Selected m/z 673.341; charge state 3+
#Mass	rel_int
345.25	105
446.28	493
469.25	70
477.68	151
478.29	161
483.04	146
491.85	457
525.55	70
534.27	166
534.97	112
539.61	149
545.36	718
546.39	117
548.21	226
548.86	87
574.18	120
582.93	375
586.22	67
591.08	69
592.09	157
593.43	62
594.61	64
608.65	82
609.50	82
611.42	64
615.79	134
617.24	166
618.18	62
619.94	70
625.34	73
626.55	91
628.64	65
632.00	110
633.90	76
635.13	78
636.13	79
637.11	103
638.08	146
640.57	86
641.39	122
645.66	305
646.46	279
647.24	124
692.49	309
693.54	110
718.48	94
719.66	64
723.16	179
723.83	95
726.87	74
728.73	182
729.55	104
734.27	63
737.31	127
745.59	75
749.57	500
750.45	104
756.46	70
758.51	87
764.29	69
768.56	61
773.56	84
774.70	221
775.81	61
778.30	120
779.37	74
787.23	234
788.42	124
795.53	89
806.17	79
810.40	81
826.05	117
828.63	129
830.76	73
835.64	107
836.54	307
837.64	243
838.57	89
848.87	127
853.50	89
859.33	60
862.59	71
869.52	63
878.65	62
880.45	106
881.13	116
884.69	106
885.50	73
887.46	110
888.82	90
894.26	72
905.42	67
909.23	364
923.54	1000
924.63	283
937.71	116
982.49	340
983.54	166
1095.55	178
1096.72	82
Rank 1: (cam)-SGGPDLHNFISSGFVTLGR, 0.25; SGGPD(cam)LHNFISSGFVTLGR, 0.25; SGGPDLH(cam)NFISSGFVTLGR, 0.20
Localization is not certain.
Measured neutral mass: 2017.001 Da
Peak labels (best match): 345.25 = y3 | 446.28 = y4 | 545.36 = y5 | 692.49 = y6 | 749.57 = y7 | 836.54 = y8 | 923.54 = y9 | 774.70 = y14 2+ | 880.45 = y16 2+ | 909.23 = y17 2+ | 937.71 = y18 2+ | 982.49 = b9 | 491.85 = b9 2+ | 1095.55 = b10 | 548.21 = b10 2+ | 737.31 = b14 2+ | 582.93 = b11-H2O 2+ | 546.39 = y5 isotope | 693.54 = y6 isotope | 750.45 = y7 isotope | 924.63 = y9 isotope | 983.54 = b9 isotope | 1096.72 = b10 isotope

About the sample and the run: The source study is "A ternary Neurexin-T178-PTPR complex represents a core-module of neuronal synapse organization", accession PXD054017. The study's record names Mus musculus and Rattus norvegicus. The sample: material: brain membrane fraction; treatment: affinity purification with anti-RTN4R; method: Orbitrap Elite, CID top10. Protein cleavage by trypsin. Low-resolution MS/MS; allow 0.5 m/z on fragment masses.